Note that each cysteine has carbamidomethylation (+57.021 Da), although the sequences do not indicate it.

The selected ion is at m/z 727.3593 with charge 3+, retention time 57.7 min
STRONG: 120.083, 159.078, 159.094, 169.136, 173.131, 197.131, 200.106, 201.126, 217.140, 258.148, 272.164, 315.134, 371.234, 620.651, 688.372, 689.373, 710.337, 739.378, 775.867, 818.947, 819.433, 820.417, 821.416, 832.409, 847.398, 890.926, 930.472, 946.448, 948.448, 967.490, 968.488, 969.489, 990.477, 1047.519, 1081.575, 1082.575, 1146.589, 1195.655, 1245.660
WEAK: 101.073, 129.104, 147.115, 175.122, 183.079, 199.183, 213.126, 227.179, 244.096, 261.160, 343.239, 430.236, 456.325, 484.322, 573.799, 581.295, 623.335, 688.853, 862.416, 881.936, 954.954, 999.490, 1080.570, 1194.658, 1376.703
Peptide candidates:
1. SLAQDGMTMVVVTHEMGFAR (prob. 0.99)
Modifications: none
Calculated mass: 2179.0224 Da
Error: +15.4 ppm
Intensity explained: 42%
Taxon: Brochothrix thermosphacta
Peak annotations: 173.131 = a2; 201.126 = b2; 1047.519 = y9; 948.448 = y8; 1146.589 = y10; 890.926 = y16 2+; 739.378 = y13 2+; 120.083 = F immonium; 272.164 = b3; 946.448 = y17-NH3 2+; 847.398 = y7; 990.477 = y18 2+; 710.337 = y6; 1245.660 = y11; 315.134 = AQD internal; 175.122 = y1; 623.335 = y11 2+; 581.295 = y5; 573.799 = y10 2+; 101.073 = Q immonium; 688.853 = y12 2+; 1376.703 = y12; 954.954 = y17 2+

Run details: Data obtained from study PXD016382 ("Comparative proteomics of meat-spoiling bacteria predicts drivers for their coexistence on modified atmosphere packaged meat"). The sample: material: bacterial cells; medium: meat simulation medium; time: exponential growth phase. Protein cleavage by trypsin. The instrument in this experiment was Q Exactive HF-X; ions were fragmented by HCD.